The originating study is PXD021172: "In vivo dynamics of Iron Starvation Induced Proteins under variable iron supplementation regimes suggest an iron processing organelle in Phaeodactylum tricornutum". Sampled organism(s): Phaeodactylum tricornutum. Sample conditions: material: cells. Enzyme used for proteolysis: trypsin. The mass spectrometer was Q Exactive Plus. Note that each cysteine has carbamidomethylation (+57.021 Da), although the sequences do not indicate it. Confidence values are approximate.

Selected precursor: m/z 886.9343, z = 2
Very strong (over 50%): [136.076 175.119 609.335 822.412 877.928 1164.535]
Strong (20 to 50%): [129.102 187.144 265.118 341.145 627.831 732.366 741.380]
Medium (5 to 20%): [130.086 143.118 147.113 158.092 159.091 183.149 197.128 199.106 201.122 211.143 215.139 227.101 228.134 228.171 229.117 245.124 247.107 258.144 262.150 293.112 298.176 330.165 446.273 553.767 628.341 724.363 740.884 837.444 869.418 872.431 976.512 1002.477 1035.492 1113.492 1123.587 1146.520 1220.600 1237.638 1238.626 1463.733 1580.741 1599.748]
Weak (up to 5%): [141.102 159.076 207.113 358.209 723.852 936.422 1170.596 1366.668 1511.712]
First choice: EYPENFRLDYALSR
Reliability: secure
Modified residues: none; Molecular formula: C80H117N21O25; Precursor mass error: +0.6 ppm; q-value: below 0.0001; From protein: ferredoxin--NADP(+) reductase (PHATRDRAFT_23717, B7GCT8); Location: 249-262; Organism: Phaeodactylum tricornutum; Neutral mass: 1771.854 Da
Assigned peaks:
- y1, 175.119
- y2, 262.150
- y4, 446.273
- y5, 609.335
- y6, 724.363
- y7, 837.444
- y10++, 627.831
- y12++, 740.884
- y13++, 822.412
- b2, 293.112
- b7, 936.422
- b9, 1164.535
- b12, 1511.712
- y1-NH3, 158.092
- y2-NH3, 245.124
- y3-NH3, 358.209
- y8-NH3, 976.512
- y9-NH3, 1123.587
- y10-NH3, 1237.638
- y11-NH3, 1366.668
- y12-NH3, 1463.733
- y12-NH3++, 732.366
- b9-H2O, 1146.520
- b13-H2O, 1580.741
- a2, 265.118
- p-H2O++, 877.928
- int PE-CO, 199.106
- int LS, 201.122
- int PE, 227.101
- int LD, 229.117
- int PEN, 341.145
- imm(Y), 136.076
- y12++ isotope, 741.380